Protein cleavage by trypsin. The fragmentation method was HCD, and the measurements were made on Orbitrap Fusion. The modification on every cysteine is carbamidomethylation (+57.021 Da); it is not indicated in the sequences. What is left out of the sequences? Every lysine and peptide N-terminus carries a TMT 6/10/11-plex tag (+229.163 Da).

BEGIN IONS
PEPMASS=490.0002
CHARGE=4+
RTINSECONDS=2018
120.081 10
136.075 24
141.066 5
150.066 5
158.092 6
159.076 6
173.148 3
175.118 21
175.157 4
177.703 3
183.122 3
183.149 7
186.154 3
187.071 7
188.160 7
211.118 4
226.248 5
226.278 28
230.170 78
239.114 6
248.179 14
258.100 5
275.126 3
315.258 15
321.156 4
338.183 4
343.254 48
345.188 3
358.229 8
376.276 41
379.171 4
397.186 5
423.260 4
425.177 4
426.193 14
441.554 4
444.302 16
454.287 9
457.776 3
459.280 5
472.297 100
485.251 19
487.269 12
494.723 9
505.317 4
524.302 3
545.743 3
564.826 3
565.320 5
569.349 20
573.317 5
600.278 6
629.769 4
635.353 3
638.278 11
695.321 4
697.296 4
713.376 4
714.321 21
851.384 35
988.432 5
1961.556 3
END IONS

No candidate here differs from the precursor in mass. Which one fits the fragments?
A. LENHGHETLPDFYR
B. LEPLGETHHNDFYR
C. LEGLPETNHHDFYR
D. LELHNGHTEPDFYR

B; LEPLGETHHNDFYR.

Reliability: 99%
Fragment assignments: imm(F) at 120.081; imm(Y) at 136.075; y1-NH3 at 158.092; internal-GE-CO at 159.076; y1 at 175.118; internal-GE at 187.071; internal-TH-CO at 211.118; whole tag at 230.170; internal-TH at 239.114; internal-HH at 275.126; a1 at 315.258; y2-NH3 at 321.156; y2 at 338.183; b1 at 343.254; internal-GETH at 425.177; y6++ at 426.193; a2 at 444.302; b2-H2O at 454.287; b2 at 472.297; y3 at 485.251; y7++ at 494.723; b3 at 569.349; y4 at 600.278; y10-NH3++ at 629.769; y10++ at 638.278; y5-NH3 at 697.296; y5 at 714.321; y6 at 851.384; y7 at 988.432